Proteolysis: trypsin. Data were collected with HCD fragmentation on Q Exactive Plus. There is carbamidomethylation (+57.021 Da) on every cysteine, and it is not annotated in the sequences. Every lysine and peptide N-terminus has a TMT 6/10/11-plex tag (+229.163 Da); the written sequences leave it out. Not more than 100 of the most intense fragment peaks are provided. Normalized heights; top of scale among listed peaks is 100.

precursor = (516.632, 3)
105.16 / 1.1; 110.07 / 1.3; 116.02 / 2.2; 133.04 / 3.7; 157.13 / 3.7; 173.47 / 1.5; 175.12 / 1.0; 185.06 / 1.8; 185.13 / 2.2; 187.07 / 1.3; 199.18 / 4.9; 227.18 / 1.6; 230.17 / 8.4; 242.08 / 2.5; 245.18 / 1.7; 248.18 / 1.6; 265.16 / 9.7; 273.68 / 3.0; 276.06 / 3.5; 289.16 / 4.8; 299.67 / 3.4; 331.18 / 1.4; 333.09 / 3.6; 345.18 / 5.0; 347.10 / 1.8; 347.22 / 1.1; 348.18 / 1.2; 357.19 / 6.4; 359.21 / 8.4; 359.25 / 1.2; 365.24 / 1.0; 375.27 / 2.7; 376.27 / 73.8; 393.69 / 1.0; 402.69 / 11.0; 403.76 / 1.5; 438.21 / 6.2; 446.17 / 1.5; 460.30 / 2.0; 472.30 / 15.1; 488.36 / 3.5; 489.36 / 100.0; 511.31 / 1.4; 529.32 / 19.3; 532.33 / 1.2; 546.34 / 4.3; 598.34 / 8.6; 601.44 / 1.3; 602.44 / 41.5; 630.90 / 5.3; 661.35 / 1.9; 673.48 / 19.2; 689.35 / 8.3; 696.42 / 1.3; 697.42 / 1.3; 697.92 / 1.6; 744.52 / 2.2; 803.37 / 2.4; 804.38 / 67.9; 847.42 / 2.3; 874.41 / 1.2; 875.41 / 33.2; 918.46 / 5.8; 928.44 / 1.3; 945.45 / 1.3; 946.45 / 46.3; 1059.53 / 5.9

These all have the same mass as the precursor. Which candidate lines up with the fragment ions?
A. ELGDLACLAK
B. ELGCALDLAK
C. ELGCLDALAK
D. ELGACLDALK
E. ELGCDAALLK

E fits best.

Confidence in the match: almost certain, 99%
Fragment matches:
376.27  y1
489.36  y2
245.18  y2 2+
602.44  y3
673.48  y4
744.52  y5
359.21  b1
472.30  b2
529.32  b3
689.35  b4
804.38  b5
875.41  b6
946.45  b7
1059.53  b8
359.25  y1-NH3
511.31  b3-H2O
928.44  b7-H2O
661.35  a4
847.42  a6
918.46  a7
157.13  internal-AL-CO
185.13  internal-AL
187.07  internal-DA
199.18  internal-LL-CO
227.18  internal-LL
276.06  internal-CD
333.09  internal-GCD
347.10  internal-CDA
446.17  internal-LGCD
133.04  immonium C(cam)
230.17  tag ion